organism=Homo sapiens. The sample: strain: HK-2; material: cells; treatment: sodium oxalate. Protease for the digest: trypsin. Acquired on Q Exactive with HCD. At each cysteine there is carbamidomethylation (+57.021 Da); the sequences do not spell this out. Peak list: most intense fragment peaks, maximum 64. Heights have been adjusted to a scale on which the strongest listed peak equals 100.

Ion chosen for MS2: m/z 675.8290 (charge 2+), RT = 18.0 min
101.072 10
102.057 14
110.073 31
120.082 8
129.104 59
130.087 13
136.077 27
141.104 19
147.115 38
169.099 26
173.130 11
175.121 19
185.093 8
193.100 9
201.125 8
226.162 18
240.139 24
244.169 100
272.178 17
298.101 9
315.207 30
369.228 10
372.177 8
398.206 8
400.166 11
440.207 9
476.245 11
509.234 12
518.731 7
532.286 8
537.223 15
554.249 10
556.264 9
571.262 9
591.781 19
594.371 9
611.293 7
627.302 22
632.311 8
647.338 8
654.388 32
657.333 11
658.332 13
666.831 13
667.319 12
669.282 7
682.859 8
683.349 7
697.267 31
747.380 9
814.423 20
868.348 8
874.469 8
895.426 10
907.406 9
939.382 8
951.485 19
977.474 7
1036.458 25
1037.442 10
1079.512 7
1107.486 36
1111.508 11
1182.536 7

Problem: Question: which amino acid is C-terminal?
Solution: Lysine, written K.

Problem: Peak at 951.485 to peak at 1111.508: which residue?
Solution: It works out to 160.023, which fits cysteine (C) with carbamidomethylation (residue mass 160.031).

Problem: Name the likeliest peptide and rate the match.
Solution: PAACHCPLEAPK
Confidence in the match: firm

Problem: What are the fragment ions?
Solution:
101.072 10 n/a
102.057 14 imm. E
110.073 31 imm. H
120.082 8 n/a
129.104 59 y1-H2O
130.087 13 y1-NH3
136.077 27 n/a
141.104 19 a2
147.115 38 y1
169.099 26 b2
173.130 11 n/a
175.121 19 n/a
185.093 8 n/a
193.100 9 n/a
201.125 8 n/a
226.162 18 n/a
240.139 24 b3
244.169 100 y2
272.178 17 n/a
298.101 9 int CH
315.207 30 y3
369.228 10 n/a
372.177 8 a4
398.206 8 n/a
400.166 11 b4
440.207 9 n/a
476.245 11 y8^2
509.234 12 a5
518.731 7 b9^2
532.286 8 n/a
537.223 15 b5
554.249 10 b10^2
556.264 9 y9^2
571.262 9 n/a
591.781 19 y10^2
594.371 9 n/a
611.293 7 n/a
627.302 22 y11^2
632.311 8 n/a
647.338 8 n/a
654.388 32 y6
657.333 11 n/a
658.332 13 n/a
666.831 13 prec-H2O^2
667.319 12 prec-NH3^2
669.282 7 n/a
682.859 8 n/a
683.349 7 n/a
697.267 31 b6
747.380 9 n/a
814.423 20 y7
868.348 8 n/a
874.469 8 n/a
895.426 10 n/a
907.406 9 b8
939.382 8 n/a
951.485 19 y8
977.474 7 n/a
1036.458 25 b9
1037.442 10 n/a
1079.512 7 n/a
1107.486 36 b10
1111.508 11 y9
1182.536 7 n/a

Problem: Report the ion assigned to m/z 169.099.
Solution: Ion b2 is the peak at m/z 169.099: the first 2 residues (PA), charge 1+.

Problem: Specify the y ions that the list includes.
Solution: y1, y2, y3, y6, y7, y8, y9, y10 and y11.

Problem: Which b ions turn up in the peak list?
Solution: b2, b3, b4, b5, b6, b8, b9 and b10.

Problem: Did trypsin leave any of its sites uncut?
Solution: No.